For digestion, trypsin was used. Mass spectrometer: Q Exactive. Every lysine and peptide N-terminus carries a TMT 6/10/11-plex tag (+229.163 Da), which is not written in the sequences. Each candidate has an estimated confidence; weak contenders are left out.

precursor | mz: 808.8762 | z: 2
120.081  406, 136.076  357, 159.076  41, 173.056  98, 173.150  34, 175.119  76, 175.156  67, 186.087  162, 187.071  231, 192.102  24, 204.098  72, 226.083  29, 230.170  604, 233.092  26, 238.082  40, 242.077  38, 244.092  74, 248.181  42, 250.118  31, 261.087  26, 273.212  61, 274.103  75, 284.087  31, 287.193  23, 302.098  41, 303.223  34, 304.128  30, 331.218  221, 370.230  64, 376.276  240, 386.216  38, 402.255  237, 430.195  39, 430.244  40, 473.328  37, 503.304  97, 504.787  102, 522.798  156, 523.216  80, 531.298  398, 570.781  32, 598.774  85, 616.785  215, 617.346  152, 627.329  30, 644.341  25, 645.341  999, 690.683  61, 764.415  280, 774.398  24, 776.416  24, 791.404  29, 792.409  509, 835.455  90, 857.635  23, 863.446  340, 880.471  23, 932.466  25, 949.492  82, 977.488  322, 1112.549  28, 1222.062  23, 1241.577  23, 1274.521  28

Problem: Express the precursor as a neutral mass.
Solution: 1615.738 Da, the result of (m/z minus 1.00728) times 2.

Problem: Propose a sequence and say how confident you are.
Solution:
#1 TAENFANYTGDQG: near certain

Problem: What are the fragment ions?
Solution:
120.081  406 imm. F, 136.076  357 imm. Y, 159.076  41 int. TG, 173.056  98 int. GD, 173.150  34 unassigned, 175.119  76 unassigned, 175.156  67 unassigned, 186.087  162 y2-18, 187.071  231 y2-17, 192.102  24 unassigned, 204.098  72 y2, 226.083  29 int. EN-18, 230.170  604 tag ion, 233.092  26 unassigned, 238.082  40 unassigned, 242.077  38 unassigned, 244.092  74 int. EN, 248.181  42 unassigned, 250.118  31 unassigned, 261.087  26 unassigned, 273.212  61 unassigned, 274.103  75 int. TGD, 284.087  31 unassigned, 287.193  23 unassigned, 302.098  41 y3-17, 303.223  34 a1, 304.128  30 unassigned, 331.218  221 b1, 370.230  64 unassigned, 376.276  240 unassigned, 386.216  38 unassigned, 402.255  237 b2, 430.195  39 unassigned, 430.244  40 unassigned, 473.328  37 unassigned, 503.304  97 a3, 504.787  102 unassigned, 522.798  156 unassigned, 523.216  80 unassigned, 531.298  398 b3, 570.781  32 unassigned, 598.774  85 unassigned, 616.785  215 unassigned, 617.346  152 a4, 627.329  30 b4-18, 644.341  25 unassigned, 645.341  999 b4, 690.683  61 unassigned, 764.415  280 a5, 774.398  24 b5-18, 776.416  24 unassigned, 791.404  29 unassigned, 792.409  509 b5, 835.455  90 a6, 857.635  23 unassigned, 863.446  340 b6, 880.471  23 unassigned, 932.466  25 unassigned, 949.492  82 a7, 977.488  322 b7, 1112.549  28 unassigned, 1222.062  23 unassigned, 1241.577  23 unassigned, 1274.521  28 unassigned

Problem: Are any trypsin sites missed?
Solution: Missed cleavages: none.

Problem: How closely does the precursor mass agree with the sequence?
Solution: Calculation gives m/z 808.8731, hence an error of +3.8 ppm.